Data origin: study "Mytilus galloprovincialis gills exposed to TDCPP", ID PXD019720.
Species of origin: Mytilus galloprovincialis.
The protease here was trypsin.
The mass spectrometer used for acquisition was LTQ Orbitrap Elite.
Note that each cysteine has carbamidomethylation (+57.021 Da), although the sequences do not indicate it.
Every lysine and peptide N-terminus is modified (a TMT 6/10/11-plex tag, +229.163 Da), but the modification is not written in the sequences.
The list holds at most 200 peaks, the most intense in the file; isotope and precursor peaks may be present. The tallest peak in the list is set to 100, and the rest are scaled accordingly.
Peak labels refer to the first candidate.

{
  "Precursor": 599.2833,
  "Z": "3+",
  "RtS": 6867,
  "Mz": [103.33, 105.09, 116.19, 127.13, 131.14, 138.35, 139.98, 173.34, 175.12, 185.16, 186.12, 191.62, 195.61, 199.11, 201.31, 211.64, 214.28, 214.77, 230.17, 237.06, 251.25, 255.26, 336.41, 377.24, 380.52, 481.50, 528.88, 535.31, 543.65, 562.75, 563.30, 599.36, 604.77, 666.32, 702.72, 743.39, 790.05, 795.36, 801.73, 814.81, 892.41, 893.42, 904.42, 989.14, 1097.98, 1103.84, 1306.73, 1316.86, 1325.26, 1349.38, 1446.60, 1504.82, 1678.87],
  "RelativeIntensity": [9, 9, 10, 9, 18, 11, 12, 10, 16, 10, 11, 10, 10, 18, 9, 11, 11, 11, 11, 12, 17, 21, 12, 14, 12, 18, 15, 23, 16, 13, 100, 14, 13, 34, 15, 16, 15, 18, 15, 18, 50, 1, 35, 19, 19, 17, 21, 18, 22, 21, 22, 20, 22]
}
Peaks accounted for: {"175.12": "y1", "666.32": "y5", "795.36": "y6", "892.41": "y7", "377.24": "b1", "563.30": "b3", "904.42": "b6", "535.31": "a3", "230.17": "whole tag", "127.13": "reporter", "131.14": "reporter", "893.42": "y7 13C"}
Leading candidate: FGEPEDPESEQFR [0.99]
Modified residues: only the fixed ones | Chemical formula: C76[13C]4H115N18[15N]O28 | Theoretical neutral mass: 1794.8263 Da | Share of listed intensity explained: 35% | Backbone bonds with an ion: 6 of 12 | Species: Mytilus galloprovincialis | Observed mass: 1794.828 Da | Order not shown by the fragments: G2-E3, P4-D6, S9-F12